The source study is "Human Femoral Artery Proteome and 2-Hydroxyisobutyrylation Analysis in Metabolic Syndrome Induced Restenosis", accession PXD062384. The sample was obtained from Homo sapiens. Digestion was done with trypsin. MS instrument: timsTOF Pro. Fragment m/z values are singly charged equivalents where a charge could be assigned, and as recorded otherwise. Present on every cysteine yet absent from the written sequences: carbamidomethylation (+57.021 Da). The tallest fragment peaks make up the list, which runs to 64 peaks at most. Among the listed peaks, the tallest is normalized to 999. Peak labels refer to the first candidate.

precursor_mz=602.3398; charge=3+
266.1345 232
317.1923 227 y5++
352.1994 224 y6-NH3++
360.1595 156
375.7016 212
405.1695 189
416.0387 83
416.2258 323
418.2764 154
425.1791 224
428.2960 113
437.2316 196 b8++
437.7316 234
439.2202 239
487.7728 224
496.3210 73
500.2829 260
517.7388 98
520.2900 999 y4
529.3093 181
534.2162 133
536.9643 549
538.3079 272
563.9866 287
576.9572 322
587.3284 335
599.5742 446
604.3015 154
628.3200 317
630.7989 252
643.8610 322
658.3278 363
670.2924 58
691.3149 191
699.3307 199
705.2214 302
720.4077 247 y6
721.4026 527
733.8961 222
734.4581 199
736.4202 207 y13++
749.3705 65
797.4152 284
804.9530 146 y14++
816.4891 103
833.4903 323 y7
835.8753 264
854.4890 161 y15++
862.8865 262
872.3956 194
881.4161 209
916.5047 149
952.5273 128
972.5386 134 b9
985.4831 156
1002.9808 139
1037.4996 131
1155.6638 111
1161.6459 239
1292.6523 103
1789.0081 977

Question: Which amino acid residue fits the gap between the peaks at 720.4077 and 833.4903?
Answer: Observed 113.0826, residue mass 113.0841, matched to leucine or isoleucine (L/I).

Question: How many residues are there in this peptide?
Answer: The peptide has 16 residues.

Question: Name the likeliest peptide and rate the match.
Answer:
  PVHTISHTVISLPTFR (confidence 0.99)

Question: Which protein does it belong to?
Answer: Fibulin-1 (FBLN1, P23142), residues 592 to 607.

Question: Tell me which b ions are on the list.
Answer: b8 and b9.